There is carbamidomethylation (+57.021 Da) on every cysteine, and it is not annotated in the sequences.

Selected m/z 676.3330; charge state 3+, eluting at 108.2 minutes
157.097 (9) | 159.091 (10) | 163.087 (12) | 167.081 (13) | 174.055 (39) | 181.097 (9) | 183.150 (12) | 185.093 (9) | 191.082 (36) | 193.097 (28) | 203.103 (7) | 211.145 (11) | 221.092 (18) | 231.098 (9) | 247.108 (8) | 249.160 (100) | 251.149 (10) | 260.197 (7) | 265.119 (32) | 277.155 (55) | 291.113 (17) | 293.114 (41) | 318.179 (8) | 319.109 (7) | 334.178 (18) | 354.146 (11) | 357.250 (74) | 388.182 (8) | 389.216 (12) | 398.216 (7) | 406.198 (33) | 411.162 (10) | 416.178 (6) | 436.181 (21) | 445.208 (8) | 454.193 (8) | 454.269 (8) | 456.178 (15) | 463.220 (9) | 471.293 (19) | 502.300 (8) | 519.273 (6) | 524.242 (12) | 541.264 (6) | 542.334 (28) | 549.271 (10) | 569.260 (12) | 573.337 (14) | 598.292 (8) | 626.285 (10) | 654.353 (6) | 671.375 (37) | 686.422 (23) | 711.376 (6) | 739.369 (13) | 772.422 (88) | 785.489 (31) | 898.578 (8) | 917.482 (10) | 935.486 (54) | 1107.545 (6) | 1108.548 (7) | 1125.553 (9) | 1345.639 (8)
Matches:
- LYEYLGYW[Trp->Kynurenin]YTEANPLK, 90%
Modified residues: oxidation to kynurenine on W8; Monoisotopic mass: 2025.9724 Da; Matched intensity: 69%; Backbone bonds with an ion: 13 of 15; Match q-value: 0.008; Residues whose order the peaks leave open: L1-Y2, L15-K16
Annotation: 249.160 = a2+; 772.422 = y7+; 357.250 = y3+; 277.155 = b2+; 935.486 = y8+; 293.114 = YE internal; 671.375 = y6+; 406.198 = b3+; 265.119 = YT internal; 193.097 = GY-CO internal; 542.334 = y5+; 471.293 = y4+; 221.092 = GY internal; 334.178 = YLG internal; 456.178 = YEY internal; 739.369 = b6+; 569.260 = b4+; 183.150 = PL-CO internal; 211.145 = PL internal; 354.146 = YW[Trp->Kynurenin] internal; 159.091 = W immonium; 917.482 = y8-H2O+; 231.098 = TE internal; 1125.553 = y9+; 463.220 = EYLG internal; 1345.639 = y11+; 247.108 = YT-H2O internal; 454.269 = y4-NH3+; 1108.548 = y9-H2O+ isotope; 203.103 = TE-CO internal; 260.197 = y2+; 541.264 = a4+; 654.353 = y6-NH3+; 711.376 = a6+; 1107.545 = y9-H2O+; 416.178 = TEAN internal

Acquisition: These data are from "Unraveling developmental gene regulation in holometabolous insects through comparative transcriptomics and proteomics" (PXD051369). Sample organism: Bombyx mori. Recorded for this sample: material: whole animal; time: egg, freshly laid (white); stage: egg. Protein cleavage by trypsin. Mass spectrometer: Orbitrap Exploris 480. Fragmentation method: HCD.